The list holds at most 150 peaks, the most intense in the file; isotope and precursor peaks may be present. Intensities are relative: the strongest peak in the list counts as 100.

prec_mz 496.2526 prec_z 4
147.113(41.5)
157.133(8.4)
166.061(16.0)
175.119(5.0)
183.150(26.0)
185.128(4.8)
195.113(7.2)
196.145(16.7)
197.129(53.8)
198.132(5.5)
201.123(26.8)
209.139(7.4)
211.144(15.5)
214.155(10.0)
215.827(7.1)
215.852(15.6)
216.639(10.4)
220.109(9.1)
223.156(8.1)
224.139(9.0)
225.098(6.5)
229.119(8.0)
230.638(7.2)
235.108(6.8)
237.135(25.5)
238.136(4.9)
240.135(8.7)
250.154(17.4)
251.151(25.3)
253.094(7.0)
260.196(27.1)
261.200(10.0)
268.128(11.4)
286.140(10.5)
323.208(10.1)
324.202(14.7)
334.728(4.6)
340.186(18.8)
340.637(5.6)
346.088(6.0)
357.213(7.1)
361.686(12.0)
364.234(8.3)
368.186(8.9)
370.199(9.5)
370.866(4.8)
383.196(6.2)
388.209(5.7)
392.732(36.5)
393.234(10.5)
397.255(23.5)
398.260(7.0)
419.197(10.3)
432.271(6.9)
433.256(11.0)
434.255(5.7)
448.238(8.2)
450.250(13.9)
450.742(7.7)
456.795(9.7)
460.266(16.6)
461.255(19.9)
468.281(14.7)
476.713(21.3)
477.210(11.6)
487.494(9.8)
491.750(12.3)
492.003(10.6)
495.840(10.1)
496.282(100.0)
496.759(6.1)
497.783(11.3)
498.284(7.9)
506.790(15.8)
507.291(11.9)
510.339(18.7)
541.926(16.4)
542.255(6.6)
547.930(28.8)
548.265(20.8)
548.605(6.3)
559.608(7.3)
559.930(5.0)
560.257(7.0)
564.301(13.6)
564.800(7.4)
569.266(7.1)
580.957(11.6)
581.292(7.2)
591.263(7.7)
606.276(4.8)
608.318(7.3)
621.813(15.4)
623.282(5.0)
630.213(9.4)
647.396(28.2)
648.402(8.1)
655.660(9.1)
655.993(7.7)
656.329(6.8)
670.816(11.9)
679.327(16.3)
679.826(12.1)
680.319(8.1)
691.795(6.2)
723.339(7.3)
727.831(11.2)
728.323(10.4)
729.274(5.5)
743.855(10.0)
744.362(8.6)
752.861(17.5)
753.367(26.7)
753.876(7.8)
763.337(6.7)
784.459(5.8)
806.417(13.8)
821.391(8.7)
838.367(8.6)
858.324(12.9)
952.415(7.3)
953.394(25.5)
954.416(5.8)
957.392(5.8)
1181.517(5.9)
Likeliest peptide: QIVHFDDDIDHHLHLK
Reliability: 99%
Mods: none; Bonds covered: 14 of 15; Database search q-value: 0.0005; Protein's organism: Saccharomyces cerevisiae; Residues the ladder does not order: Q1-I2
Labelled peaks: 147.113 y1, 260.196 y2, 397.255 y3, 510.339 y4, 647.396 y5, 324.202 y5++, 784.459 y6, 392.732 y6++, 450.250 y7++, 506.790 y8++, 564.301 y9++, 621.813 y10++, 679.327 y11++, 752.861 y12++, 821.391 y13++, 547.930 y13+++, 580.957 y14+++, 670.816 y11-NH3++, 743.855 y12-H2O++, 224.139 b2-H2O, 323.208 b3-H2O, 460.266 b4-H2O, 461.255 b4-NH3, 230.638 b4-H2O++, 608.318 b5-NH3, 723.339 b6-NH3, 361.686 b6-H2O++, 838.367 b7-NH3, 419.197 b7-H2O++, 952.415 b8-H2O, 953.394 b8-NH3, 476.713 b8-H2O++, 1181.517 b10-NH3, 591.263 b10-NH3++, 727.831 b12-H2O++, 728.323 b12-NH3++, 214.155 a2, 491.750 precursor-H2O++++, 201.123 int. DI-CO, 209.139 int. VH-CO, 223.156 int. HL-CO, 225.098 int. DH-CO, 229.119 int. DI, 237.135 int. VH, 251.151 int. HL, 253.094 int. DH, 346.088 int. DDD, 364.234 int. LHL, 388.209 int. HHL, 261.200 y2 isotope, 393.234 y6++ isotope, 398.260 y3 isotope, 477.210 b8-H2O++ isotope, 492.003 precursor-H2O++++ isotope, 507.291 y8++ isotope, 548.265 y13+++ isotope, 548.605 y13+++ 2nd isotope, 564.800 y9++ isotope, 581.292 y14+++ isotope, 648.402 y5 isotope, 679.826 y11++ isotope, 744.362 y12-H2O++ isotope, 753.367 y12++ isotope

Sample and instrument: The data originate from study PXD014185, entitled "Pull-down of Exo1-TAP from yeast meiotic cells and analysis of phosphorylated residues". This sample is of Saccharomyces cerevisiae origin. Study of how the Cdc5 kinase phosphorylates the nuclease Exo1 during meiotic recombination in budding yeast. TAP-tagged Exo1 was pulled down from synchronous ndt80-deleted meiotic cells after induction of CDC5, and the gel band was analysed to map phosphorylated residues. TAP pull-down on IgG magnetic beads with benzonase, SDS-PAGE, Exo1-TAP band excised, in-gel trypsin/LysC digestion; nanoLC C18 91 min gradient, Q Exactive HF-X, top20 HCD DDA. Digestion enzyme: trypsin. Fragmentation was carried out by HCD, with Q Exactive HF-X as the instrument.